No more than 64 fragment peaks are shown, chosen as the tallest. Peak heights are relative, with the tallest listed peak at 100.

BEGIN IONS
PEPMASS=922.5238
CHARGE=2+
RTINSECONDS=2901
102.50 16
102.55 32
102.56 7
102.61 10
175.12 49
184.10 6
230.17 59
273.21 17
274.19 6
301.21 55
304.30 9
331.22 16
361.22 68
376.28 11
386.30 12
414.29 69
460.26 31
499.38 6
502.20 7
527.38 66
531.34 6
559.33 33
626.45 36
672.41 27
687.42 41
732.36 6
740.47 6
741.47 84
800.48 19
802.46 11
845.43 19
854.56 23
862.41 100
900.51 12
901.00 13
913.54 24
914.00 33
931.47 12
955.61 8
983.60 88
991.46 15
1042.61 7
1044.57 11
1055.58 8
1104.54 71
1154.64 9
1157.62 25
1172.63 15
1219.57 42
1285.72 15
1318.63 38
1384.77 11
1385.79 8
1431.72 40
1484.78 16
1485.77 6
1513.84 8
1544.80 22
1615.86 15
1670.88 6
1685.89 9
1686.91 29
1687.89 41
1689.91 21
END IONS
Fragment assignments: {"175.12": "y1", "230.17": "tag ion", "274.19": "y2", "331.22": "b1", "460.26": "b2", "531.34": "a3", "559.33": "b3", "672.41": "b4", "687.42": "y6", "800.48": "b5", "913.54": "b6", "914.00": "parent-NH3++", "931.47": "y8", "1042.61": "b7", "1044.57": "y9", "1157.62": "b8", "1172.63": "y10", "1285.72": "y11", "1384.77": "y12", "1513.84": "y13"}
Top hit: [+229.1629]-TEVIQLEDTLAQVR
Confidence in the match: almost certain, 99%
Modifications: a TMT 6/10/11-plex tag on the N-terminus | Theoretical neutral mass: 1843.0254 Da | Matched intensity: 27% | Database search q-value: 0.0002 | Precursor neutral mass: 1843.033 Da | Order taken from the database: T9-Q12
Probably mixed in: [+229.1629]-AILVDLEPGTMDSVR (2+), giving y3 361.22, b2 414.29, b3 527.38, b4 626.45, b5 741.47, b6 854.56, y8 862.41, b7 983.60, y9 991.46, y10 1104.54, y11 1219.57, y12 1318.63, y13 1431.72, b12 1484.78, y14 1544.80

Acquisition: Taxon: Rattus norvegicus. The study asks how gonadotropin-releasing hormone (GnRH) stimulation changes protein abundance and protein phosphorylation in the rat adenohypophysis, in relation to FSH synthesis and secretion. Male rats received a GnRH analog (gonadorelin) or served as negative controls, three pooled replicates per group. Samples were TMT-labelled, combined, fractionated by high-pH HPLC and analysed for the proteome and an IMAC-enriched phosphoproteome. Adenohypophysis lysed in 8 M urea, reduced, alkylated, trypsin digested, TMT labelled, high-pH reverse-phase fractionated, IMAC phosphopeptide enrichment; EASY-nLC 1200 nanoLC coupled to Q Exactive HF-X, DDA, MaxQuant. Sample details: material: adenohypophysis; multiplexed conditions: negative control and GnRH (gonadorelin) treated. Protease: trypsin. Ion dissociation was performed by HCD.